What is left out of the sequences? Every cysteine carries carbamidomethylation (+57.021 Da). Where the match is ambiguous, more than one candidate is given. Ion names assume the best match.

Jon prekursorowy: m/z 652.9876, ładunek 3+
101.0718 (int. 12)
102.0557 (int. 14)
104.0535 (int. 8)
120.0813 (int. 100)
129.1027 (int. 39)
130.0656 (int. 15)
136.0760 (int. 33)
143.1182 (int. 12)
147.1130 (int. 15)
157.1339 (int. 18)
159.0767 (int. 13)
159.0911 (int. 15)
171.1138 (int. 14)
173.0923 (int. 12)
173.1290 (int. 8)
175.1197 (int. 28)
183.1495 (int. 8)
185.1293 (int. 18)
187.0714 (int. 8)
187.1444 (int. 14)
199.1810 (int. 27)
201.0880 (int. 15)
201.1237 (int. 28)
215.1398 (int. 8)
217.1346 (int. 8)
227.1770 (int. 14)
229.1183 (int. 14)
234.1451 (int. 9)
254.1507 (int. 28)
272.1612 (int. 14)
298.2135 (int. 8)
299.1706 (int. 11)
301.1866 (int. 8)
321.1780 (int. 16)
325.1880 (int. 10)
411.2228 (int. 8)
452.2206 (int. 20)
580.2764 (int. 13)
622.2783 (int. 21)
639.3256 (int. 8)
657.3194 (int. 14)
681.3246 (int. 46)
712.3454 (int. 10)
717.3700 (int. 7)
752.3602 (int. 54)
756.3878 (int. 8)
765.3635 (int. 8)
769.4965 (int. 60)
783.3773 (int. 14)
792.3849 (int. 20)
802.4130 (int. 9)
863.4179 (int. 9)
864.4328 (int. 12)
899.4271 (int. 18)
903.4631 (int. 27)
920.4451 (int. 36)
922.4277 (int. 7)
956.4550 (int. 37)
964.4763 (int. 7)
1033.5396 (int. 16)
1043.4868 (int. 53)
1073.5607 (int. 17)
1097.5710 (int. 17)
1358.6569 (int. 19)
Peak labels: 147.1130 -> y1 +K; 234.1451 -> y2 +S; 321.1780 -> y3 +S; 452.2206 -> y4 +M; 580.2764 -> y5 +Q; 681.3246 -> y6 +T; 752.3602 -> y7 +A; 899.4271 -> y8 +F; 956.4550 -> y9 +G; 1043.4868 -> y10 +S; 159.0767 -> b2 +GT; 272.1612 -> b3 +L; 129.1027 -> y1-18; 254.1507 -> b3-18; 325.1880 -> b4-18; 712.3454 -> b8-18; 783.3773 -> b9-18; 157.1339 -> int. LA-28; 173.0923 -> int. AT; 173.1290 -> int. IS-28; 185.1293 -> int. LA; 187.1444 -> int. TL-28; 201.1237 -> int. IS; 215.1398 -> int. TL; 101.0718 -> imm. Q; 104.0535 -> imm. M; 120.0813 -> imm. F; 159.0911 -> imm. W
Peptide: GTLASGWGAISGFATQMSSK
How sure: 0.99
Modifications: none; Molecular formula: C85H133N23O28S; Theoretical neutral mass: 1955.9411 Da; Intensity explained: 53%; Cleavages seen: 12 of 19; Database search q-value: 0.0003; Source protein: ADP-ribosylation factor GTPase activating protein 1, putative (Tb11.01.6060, Q381Z1); Protein positions: 224-243; Species: Trypanosoma brucei; Measured neutral mass: 1955.941 Da

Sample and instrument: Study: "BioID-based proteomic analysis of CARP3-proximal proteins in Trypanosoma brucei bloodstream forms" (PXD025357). The sample derives from Trypanosoma brucei. Experimental condition: material: cells; time: bloodstream form. Proteins were subjected to digestion with trypsin. The measurements were made on Q Exactive. Multiply charged fragments may be listed at their singly charged m/z, since the data were charge-deconvoluted.